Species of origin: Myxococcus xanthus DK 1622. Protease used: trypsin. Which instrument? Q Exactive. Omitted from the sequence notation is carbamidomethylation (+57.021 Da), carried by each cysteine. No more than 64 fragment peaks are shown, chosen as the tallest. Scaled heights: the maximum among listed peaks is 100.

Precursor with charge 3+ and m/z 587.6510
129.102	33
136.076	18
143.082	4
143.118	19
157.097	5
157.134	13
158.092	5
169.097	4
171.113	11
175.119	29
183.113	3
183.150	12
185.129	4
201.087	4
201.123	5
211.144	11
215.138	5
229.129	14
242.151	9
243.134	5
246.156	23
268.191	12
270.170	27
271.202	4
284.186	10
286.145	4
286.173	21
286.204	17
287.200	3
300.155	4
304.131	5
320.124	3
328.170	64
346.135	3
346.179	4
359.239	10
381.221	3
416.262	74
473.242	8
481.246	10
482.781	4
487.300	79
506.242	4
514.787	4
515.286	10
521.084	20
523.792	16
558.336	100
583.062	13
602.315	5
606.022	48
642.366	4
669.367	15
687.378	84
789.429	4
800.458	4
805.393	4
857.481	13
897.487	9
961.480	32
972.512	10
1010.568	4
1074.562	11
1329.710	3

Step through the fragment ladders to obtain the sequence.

The precursor is at m/z 587.6510, its charge is 3+, and its neutral mass is 1759.931 Da.

y series, C-terminal residue first, counted from water plus a proton (19.018):
y1 175.119: +156.101 = R
y2 246.156: +71.037 = A
y3 359.239: +113.083 = L/I
y4 416.262: +57.023 = G
y5 487.300: +71.038 = A
y6 558.336: +71.036 = A
y7 687.378: +129.042 = E
y8 800.458: +113.080 = L/I
y9 857.481: +57.023 = G
y10 972.512: +115.031 = D
y? 1329.710: +357.198 = a stretch of undetermined residues
Taking the last y ion from MH+ leaves 431.23 = a stretch of undetermined residues

b ladder, read from the N-terminal end, beginning with a proton (1.007):
b? 157.097: +156.090 = perhaps R, or G + V (order unknown)
b? 304.131: +147.034 = M(+15.99)
b? 642.366: +338.235 = a stretch of undetermined residues
b? 789.429: +147.063 = F
b? 961.480: +172.051 = perhaps D + G (order unknown)
b? 1074.562: +113.082 = L/I

Between the cleavages of b 304.131 and y 1329.710, by the precursor mass: 128.10 = K
Between the cleavages of b 642.366 and y 1329.710, by the precursor mass: 210.13 = perhaps L/I + P (order unknown)

These singly charged ions give only part of the sequence: <gap 156.090>M(ox)K<gap 210.13>FDGLEAAGLAR. Mass does not tell L from I, so L stands for either.

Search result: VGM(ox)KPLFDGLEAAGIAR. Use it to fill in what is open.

Gap 156.090 -> VG (156.090)
Gap 210.13 -> PL (210.137)
Calculated mass 1759.929 Da; observed 1759.931 Da.

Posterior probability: 99%
Labelled peaks: 129.102: a2 | 143.082: int. AA | 143.118: int. GL-CO | 157.097: b2 | 157.134: int. IA-CO | 158.092: y1-NH3 | 171.113: int. GL | 175.119: y1 | 183.150: int. PL-CO | 185.129: int. IA | 201.087: int. EA | 211.144: int. PL | 215.138: int. LE-CO | 229.129: y2-NH3 | 242.151: int. AGI | 243.134: int. LE | 246.156: y2 | 300.155: int. GLE | 304.131: b3 | 320.124: int. FDG | 359.239: y3 | 416.262: y4 | 473.242: int. PLFD | 481.246: b9++ | 487.300: y5 | 558.336: y6 | 602.315: b11++ | 642.366: b6 | 669.367: y7-H2O | 687.378: y7 | 789.429: b7 | 800.458: y8 | 857.481: y9 | 897.487: b9-CH4SO | 961.480: b9 | 972.512: y10 | 1010.568: b10-CH4SO | 1074.562: b10 | 1329.710: y13